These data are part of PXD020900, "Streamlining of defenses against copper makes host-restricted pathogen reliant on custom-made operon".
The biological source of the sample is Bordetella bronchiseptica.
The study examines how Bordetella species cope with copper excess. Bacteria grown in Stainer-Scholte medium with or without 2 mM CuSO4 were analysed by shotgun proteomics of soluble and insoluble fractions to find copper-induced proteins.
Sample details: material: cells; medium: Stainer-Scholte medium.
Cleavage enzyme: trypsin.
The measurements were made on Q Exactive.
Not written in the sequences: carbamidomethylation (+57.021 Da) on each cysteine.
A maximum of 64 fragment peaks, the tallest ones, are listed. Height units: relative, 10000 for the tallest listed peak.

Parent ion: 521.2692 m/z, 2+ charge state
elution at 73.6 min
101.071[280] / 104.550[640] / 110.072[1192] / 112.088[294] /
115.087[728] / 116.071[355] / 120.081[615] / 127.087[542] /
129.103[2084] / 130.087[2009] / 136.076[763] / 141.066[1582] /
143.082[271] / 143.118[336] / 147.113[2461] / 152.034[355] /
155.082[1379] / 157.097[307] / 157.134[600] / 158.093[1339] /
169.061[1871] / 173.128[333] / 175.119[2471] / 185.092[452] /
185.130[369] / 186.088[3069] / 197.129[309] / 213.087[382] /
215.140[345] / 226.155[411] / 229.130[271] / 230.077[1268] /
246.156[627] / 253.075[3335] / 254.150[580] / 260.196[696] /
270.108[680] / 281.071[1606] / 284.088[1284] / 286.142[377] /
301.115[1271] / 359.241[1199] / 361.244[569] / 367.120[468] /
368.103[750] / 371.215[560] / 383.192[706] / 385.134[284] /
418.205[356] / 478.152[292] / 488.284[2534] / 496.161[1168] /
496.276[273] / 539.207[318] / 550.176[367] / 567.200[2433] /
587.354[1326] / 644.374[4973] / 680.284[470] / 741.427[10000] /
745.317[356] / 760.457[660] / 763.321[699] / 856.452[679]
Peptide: ANDPGVELAR
Reliability: 99%
Taxon: Bordetella bronchiseptica | Measured neutral mass: 1040.524 Da | Stretches of unproven order: A1-N2
Marked peaks:
mz,ion
741.427,y7
644.374,y6
186.088,b2
488.284,y4
175.119,y1
129.103,int(GV-CO)
169.061,b2-NH3
155.082,int(PG)
158.093,a2
587.354,y5
284.088,b3-NH3
301.115,b3
230.077,int(ND)
359.241,y3
383.192,int(PGVE)
270.108,int(DPG)
856.452,y8
246.156,y2
157.134,int(LA-CO)
254.150,int(PGV)
371.215,y7 2+
127.087,int(PG-CO)
185.092,int(DP-CO)
213.087,int(DP)
286.142,int(GVE)
185.130,int(LA)
157.097,int(GV)
112.088,imm R-NH3
496.276,int(PGVEL)
229.130,y2-NH3